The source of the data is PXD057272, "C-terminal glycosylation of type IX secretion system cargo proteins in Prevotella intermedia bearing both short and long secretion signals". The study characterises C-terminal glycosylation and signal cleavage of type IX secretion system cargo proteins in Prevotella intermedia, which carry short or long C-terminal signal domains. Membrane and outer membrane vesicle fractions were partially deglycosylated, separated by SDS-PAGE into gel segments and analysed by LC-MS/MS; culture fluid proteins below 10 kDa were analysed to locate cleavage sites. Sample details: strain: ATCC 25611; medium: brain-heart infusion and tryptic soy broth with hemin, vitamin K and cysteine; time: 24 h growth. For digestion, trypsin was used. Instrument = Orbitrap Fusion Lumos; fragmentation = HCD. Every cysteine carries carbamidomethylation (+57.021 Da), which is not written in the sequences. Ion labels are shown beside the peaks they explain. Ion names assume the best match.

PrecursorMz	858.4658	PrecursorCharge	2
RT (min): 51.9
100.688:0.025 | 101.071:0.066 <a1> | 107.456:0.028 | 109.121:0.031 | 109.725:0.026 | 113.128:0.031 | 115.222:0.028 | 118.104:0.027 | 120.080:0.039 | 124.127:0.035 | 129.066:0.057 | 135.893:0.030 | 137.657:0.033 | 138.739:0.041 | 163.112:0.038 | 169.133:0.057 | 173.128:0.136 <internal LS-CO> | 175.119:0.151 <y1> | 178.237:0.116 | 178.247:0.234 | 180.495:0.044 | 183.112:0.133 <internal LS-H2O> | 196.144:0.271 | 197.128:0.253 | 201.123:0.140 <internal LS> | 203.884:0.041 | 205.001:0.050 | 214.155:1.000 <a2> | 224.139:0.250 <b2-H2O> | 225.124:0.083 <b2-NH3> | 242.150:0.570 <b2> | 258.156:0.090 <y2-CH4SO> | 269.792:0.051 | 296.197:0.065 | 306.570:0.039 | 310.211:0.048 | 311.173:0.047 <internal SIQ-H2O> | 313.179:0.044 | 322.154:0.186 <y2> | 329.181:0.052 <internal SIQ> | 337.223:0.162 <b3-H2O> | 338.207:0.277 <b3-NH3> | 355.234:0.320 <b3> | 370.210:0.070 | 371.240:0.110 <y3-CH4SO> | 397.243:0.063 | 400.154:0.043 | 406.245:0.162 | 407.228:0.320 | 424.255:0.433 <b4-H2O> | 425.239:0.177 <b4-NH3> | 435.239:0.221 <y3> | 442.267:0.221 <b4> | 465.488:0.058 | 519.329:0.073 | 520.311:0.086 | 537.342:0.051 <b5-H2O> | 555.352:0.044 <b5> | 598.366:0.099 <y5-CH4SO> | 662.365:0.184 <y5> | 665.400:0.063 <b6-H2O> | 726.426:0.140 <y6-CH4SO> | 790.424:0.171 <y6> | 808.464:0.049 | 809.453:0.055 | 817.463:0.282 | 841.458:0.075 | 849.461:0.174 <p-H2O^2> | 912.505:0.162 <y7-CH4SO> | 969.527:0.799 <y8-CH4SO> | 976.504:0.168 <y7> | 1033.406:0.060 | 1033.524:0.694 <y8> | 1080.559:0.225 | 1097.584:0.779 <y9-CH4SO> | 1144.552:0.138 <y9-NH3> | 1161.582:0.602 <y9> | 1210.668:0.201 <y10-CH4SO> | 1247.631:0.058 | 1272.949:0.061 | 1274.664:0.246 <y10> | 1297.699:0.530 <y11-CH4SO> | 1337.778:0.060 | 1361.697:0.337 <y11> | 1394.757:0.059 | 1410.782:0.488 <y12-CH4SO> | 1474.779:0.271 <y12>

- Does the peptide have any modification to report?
  Yes, the following: oxidation on M13.

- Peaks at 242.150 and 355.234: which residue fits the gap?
  The gap comes to 113.084. The residue that fits is leucine or isoleucine (L/I), residue mass 113.084.

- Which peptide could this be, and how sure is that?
  #1 QILSIQGWQNLIM[+15.9949]R 99%

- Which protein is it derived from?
  T9SS C-terminal target domain-containing protein (CUB97_06190, A0A2M8M9F7), residues 883 to 896; it is shared, with other genes numbering 13.